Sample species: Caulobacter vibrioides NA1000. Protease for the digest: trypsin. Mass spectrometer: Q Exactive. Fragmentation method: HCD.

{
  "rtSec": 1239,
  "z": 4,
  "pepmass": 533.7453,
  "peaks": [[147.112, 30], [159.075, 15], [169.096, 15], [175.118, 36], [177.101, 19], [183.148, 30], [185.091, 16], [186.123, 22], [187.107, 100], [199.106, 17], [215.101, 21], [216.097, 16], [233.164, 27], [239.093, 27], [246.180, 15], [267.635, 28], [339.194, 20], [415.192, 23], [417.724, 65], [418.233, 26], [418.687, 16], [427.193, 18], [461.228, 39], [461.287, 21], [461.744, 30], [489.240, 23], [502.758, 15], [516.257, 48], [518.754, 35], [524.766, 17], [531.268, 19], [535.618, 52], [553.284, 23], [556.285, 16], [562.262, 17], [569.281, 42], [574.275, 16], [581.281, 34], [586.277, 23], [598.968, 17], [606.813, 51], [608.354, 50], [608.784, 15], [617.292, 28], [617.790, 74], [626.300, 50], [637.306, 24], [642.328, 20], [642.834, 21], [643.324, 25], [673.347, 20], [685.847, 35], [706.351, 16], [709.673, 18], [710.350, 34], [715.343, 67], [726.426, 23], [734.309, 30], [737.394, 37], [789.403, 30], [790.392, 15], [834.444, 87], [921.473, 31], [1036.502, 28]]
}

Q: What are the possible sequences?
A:
1. GKNDFDGFNTDSPEFGRTK, 0.99

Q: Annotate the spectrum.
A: 147.112 -> y_1, 169.096 -> b_2-NH3, 186.123 -> b_2, 415.192 -> b_4, 417.724 -> y_7++, 461.287 -> y_4, 518.754 -> y_9++, 562.262 -> b_5, 569.281 -> y_10++, 608.354 -> y_5, 617.292 -> y_11-H2O++, 617.790 -> y_11-NH3++, 626.300 -> y_11++, 734.309 -> b_7, 737.394 -> y_6, 834.444 -> y_7, 921.473 -> y_8, 1036.502 -> y_9

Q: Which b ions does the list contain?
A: b2, b4, b5 and b7.

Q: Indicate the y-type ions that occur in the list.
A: y1, y4, y5, y6, y7, y8, y9, y10 and y11.